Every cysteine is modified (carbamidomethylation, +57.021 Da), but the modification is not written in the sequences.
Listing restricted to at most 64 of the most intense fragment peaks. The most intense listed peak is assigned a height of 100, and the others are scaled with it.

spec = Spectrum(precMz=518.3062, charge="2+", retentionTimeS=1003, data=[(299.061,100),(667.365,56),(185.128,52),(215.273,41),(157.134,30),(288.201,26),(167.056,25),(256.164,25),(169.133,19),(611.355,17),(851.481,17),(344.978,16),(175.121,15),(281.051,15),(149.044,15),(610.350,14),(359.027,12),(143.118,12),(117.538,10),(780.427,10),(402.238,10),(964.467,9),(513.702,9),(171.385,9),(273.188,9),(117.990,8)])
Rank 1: LAAIGAHVQR 99%
Molecular formula: C45H78N16O12
Share of listed intensity explained: 36%
Taxon: Mycobacterium tuberculosis
Measured neutral mass: 1034.598 Da
Order not shown by the fragments: L1-A2, A6-Q9
Ion assignments:
| m/z | ion |
|---|---|
| 157.134 | a2 |
| 175.121 | y1 |
| 185.128 | b2 |
| 256.164 | b3 |
| 610.350 | y5 |
| 667.365 | y6 |
| 851.481 | y8 |

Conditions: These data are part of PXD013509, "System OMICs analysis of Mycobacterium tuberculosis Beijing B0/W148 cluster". The material is from Mycobacterium tuberculosis. Sample details: material: cells; medium: Middlebrook 7H9 with OADC; extract: whole-cell lysate, in-gel trypsin digest. Enzymatic digestion was performed using trypsin. Recorded on Q Exactive.